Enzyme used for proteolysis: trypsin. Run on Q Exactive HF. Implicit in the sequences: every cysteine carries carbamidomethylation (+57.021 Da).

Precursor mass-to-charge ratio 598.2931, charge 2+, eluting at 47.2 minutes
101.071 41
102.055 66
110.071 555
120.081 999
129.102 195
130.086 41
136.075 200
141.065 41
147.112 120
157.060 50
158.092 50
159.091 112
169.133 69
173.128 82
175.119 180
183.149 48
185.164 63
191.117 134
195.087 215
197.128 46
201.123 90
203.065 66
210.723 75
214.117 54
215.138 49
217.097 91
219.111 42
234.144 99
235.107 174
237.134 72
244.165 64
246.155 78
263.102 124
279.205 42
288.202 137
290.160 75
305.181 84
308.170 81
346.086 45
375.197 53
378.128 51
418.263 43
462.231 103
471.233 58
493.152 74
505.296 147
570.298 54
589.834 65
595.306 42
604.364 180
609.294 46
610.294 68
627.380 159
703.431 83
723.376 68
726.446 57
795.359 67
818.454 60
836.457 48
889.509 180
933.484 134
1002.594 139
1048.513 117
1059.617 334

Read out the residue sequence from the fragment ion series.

The neutral mass of the precursor (m/z 598.2931, 2+) is 1194.572 Da.

y series, read from the C-terminus, starting from water plus a proton (19.018):
y1 147.112: +128.094 = K
y2 234.144: +87.032 = S
y3 305.181: +71.037 = A
y4 418.263: +113.082 = L/I
y5 505.296: +87.033 = S
y6 604.364: +99.068 = V
y7 703.431: +99.067 = V
y8 818.454: +115.023 = D
y9 933.484: +115.030 = D
y10 1048.513: +115.029 = D
Taking the last y ion from MH+ leaves 147.07 = F

Starting from a proton (1.007), the b series reads from the N-terminus:
b2 263.102: +262.095 = maybe D + F, or M + M; order not shown
b3 378.128: +115.026 = D
b4 493.152: +115.024 = D

Assigned peptide FDDDVVSLASK, theoretical mass 1194.577 Da. Caveat: nothing in these steps tells L from I.

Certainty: secure, 99%
Assigned peaks:
- 120.08: Imm-F
- 129.10: y1-H2O
- 130.09: y1-NH3
- 147.11: y1
- 234.14: y2
- 235.11: a2
- 263.10: b2
- 305.18: y3
- 346.09: int(DDD)
- 378.13: b3
- 418.26: y4
- 493.15: b4
- 505.30: y5
- 604.36: y6
- 703.43: y7
- 818.45: y8
- 933.48: y9
- 1048.51: y10